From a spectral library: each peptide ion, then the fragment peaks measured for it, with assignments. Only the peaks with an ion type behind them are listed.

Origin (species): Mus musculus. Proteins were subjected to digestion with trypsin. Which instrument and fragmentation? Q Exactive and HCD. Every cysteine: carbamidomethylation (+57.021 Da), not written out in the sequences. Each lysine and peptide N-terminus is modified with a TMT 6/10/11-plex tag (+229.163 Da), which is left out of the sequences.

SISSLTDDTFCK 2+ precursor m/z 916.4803
120.081(4.4)[imm(F)]  230.170(100.0)[cleaved tag]  289.208(14.5)[a1]  317.203(43.9)[b1]  376.276(28.9)[y1]  402.291(14.6)[a2]  412.277(3.0)[b2-H2O]  430.287(17.6)[b2]  489.325(3.4)[a3]  517.319(15.1)[b3]
536.308(17.5)[y2]  576.357(5.6)[a4]  586.341(8.6)[b4-H2O]  604.351(16.3)[b4]  683.376(8.4)[y3]  689.439(6.3)[a5]  699.426(4.0)[b5-H2O]  717.437(6.6)[b5]  784.422(21.3)[y4]  899.448(12.6)[y5]
907.975(4.4)[precursor-NH3 2+]  933.510(12.3)[b7]  1014.478(3.6)[y6]  1048.537(13.1)[b8]  1115.525(6.9)[y7]  1402.680(4.5)[y10]
Match confidence: 99%

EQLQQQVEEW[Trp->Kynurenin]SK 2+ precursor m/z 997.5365
230.171(100.0)[cleaved tag]  331.218(23.7)[a1]  359.213(48.4)[b1]  376.276(34.9)[y1]  459.277(17.0)[a2]  463.309(28.9)[y2]  487.272(64.1)[b2]  572.363(14.1)[a3]  600.356(22.3)[b3]  636.356(14.9)[y3-NH3]
653.383(17.2)[y3]  700.420(7.5)[a4]  728.416(24.7)[b4]  764.420(4.9)[y4-H2O]  782.428(13.5)[y4]  828.474(5.6)[a5]  856.472(13.5)[b5]  911.469(14.1)[y5]  984.534(14.0)[b6]  989.027(10.0)[precursor-NH3 2+]
1010.535(11.4)[y6]  1083.600(3.0)[b7]  1212.641(7.2)[b8]  1249.631(4.8)[y8-NH3]
Match confidence: 90%

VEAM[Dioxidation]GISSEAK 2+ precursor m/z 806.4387
230.171(100.0)[cleaved tag]  301.244(20.4)[a1]  329.239(23.3)[b1]  376.276(28.9)[y1]  430.287(6.9)[a2]  447.313(28.7)[y2]  458.282(29.1)[b2]  501.326(3.3)[a3]  529.319(11.7)[b3]  576.357(3.0)[y3]
663.389(10.0)[y4]  692.350(11.6)[b4]  749.370(17.3)[b5]  750.427(13.4)[y5]  797.439(4.7)[precursor-H2O 2+]  834.461(9.0)[a6]  862.455(12.2)[b6]  920.527(8.4)[y7]  949.489(3.8)[b7]  1018.507(2.9)[b8-H2O]
1083.555(5.0)[y8]  1147.553(3.1)[b9-H2O]  1154.592(6.5)[y9]  1165.565(7.5)[b9]  1236.596(3.2)[b10]  1283.634(7.0)[y10]
Match confidence: 90%